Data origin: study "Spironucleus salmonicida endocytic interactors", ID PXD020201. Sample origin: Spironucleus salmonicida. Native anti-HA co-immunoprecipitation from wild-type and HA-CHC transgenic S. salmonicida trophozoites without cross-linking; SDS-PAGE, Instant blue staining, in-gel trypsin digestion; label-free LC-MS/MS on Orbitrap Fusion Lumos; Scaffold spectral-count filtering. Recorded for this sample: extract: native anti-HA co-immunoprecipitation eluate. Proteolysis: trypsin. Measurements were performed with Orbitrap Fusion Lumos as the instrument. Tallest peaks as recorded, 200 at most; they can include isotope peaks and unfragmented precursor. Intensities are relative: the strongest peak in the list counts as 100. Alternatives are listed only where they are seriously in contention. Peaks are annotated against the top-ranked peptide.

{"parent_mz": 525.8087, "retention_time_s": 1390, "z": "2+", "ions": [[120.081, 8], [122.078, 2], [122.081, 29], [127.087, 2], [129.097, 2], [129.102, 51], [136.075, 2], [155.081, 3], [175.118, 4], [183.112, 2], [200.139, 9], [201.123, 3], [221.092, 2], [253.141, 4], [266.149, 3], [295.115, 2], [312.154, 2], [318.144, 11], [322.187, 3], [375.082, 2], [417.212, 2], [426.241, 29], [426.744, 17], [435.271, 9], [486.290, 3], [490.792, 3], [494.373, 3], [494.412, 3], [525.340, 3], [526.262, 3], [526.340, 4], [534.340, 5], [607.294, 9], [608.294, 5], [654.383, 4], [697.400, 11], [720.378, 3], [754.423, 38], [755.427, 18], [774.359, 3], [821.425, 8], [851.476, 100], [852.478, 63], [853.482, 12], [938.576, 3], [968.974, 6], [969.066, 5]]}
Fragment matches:
y1+: 175.12
y2+: 322.19
y3+: 435.27
y4+: 534.34
y5+: 697.40
y6+: 754.42
y7+: 851.48
y7++: 426.24
b2+: 200.14
b2-NH3+: 183.11
internal PG-CO: 127.09
internal PG: 155.08
internal GY: 221.09
internal PGY: 318.14
internal PGYV: 417.21
imm. F: 120.08
imm. Y: 136.08
y7++ isotope: 426.74
y6+ isotope: 755.43
y7+ isotope: 852.48
y7+ 2nd isotope: 853.48
First choice: AKPGYVIFR
Confidence in the match: secure
Elemental formula: C51H79N13O11 | Monoisotopic mass: 1049.6022 Da | Error: +0.6 ppm | Matched intensity: 67% | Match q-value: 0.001 | Protein: Ribosomal protein L15 (SS50377_12440, V6M2H6) | Location: 55-63 | Residues the ladder does not order: A1-K2